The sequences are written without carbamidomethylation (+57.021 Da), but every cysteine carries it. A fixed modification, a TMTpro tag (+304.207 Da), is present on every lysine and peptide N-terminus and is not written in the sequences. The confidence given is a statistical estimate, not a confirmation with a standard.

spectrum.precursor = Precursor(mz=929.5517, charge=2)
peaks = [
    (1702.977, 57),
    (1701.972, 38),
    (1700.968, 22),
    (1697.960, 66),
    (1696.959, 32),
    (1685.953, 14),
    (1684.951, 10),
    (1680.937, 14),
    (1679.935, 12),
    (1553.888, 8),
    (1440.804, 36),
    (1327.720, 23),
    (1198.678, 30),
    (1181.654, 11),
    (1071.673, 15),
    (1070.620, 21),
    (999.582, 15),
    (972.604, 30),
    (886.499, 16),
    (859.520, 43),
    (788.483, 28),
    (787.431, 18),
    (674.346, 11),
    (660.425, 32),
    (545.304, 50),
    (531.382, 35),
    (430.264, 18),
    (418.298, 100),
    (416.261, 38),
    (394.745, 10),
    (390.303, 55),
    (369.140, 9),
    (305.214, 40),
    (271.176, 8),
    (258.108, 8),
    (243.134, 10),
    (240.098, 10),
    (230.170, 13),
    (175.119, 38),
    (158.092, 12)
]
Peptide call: LLEQALVIEEQLR, almost certain
Mods: only the fixed ones
Molecular formula: C77[13C]7H145N19[15N]2O25
Matched intensity: 70%
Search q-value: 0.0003
Neutral mass: 1857.089 Da
Annotated peaks:
158.092 y(1)-NH3+
175.119 y(1)+
240.098 internal EQ-H2O
243.134 internal LE
258.108 internal EQ
271.176 y(2)-NH3+
305.214 intact tag
390.303 a(1)+
416.261 y(3)+
418.298 b(1)+
531.382 b(2)+
545.304 y(4)+
660.425 b(3)+
674.346 y(5)+
787.431 y(6)+
788.483 b(4)+
859.520 b(5)+
886.499 y(7)+
972.604 b(6)+
999.582 y(8)+
1070.620 y(9)+
1071.673 b(7)+
1181.654 y(10)-NH3+
1198.678 y(10)+
1327.720 y(11)+
1440.804 y(12)+

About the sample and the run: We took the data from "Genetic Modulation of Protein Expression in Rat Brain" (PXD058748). Sample source (organism): Rattus norvegicus. Conditions of this sample: material: whole brain. Proteins were digested with trypsin. Recorded with HCD fragmentation (instrument: Orbitrap Fusion).